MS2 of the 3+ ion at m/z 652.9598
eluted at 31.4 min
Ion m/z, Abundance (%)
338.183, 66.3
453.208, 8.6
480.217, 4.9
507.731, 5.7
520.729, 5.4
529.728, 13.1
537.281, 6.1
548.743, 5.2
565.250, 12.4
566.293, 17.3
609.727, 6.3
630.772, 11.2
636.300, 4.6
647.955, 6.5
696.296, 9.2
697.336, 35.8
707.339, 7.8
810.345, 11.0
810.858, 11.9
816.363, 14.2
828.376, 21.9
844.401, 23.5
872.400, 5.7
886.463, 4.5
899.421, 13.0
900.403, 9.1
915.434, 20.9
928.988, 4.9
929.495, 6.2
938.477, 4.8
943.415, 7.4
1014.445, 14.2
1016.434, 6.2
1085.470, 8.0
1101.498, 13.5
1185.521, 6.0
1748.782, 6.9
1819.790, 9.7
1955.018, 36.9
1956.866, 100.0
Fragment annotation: 338.183: y2+; 453.208: y3+; 566.293: y4+; 697.336: y5+; 828.376: y6+; 899.421: y7+; 1014.445: y8+; 507.731: y8++; 1085.470: y9+; 1748.782: y15+; 1819.790: y16+; 537.281: b5+; 872.400: b8+; 943.415: b9+; 529.728: b10++; 565.250: b11++; 630.772: b12++; 696.296: b13++; 810.345: b15++; 520.729: b10-H2O++; 844.401: a8+; 915.434: a9+; 1956.866: precursor+
Top hit: HAAEKDGYADAMMLDYR (near certain)
Modified residues: none | Formula: C83H125N23O28S2 | Monoisotopic mass: 1955.8506 Da | Mass error: +3.6 ppm | Intensity explained: 74% | Taxon: Caulobacter vibrioides | Observed mass: 1955.858 Da

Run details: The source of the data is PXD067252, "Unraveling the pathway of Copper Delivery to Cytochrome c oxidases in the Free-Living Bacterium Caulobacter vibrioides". The sample was sourced from Caulobacter vibrioides NA1000. The sample: strain: NA1000; material: whole cells. Proteins were digested with trypsin. For these measurements the instrument was timsTOF Pro.